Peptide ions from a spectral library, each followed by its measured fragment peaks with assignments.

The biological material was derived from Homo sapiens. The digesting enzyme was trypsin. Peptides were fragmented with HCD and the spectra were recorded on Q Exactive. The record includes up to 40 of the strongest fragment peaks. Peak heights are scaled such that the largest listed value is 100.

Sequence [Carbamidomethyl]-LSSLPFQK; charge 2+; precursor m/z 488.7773
143.118/100 a1
129.102/41 y1-H2O
519.293/28 y4
185.128/20
230.150/19 a2
226.119/15
213.123/14
242.186/13
258.145/12 b2
806.442/12 y7
373.187/10 internal PFQ
181.097/9
719.411/9 y6
147.113/8 y1
173.128/7 internal SL-CO
117.066/7
498.269/7
270.181/7
131.081/7
275.171/6 y2
244.129/6
159.076/6
141.066/6
130.086/6 y1-NH3
120.081/6 F immonium
542.762/6
245.129/5 internal PF
201.123/5 internal SL
212.139/5
339.203/5
485.248/5
217.134/4 internal PF-CO
257.161/4 y2-H2O
240.134/4 b2-H2O
268.108/4
199.108/4
102.055/4
144.077/3
216.134/3
129.066/3
Reliability: high, 85%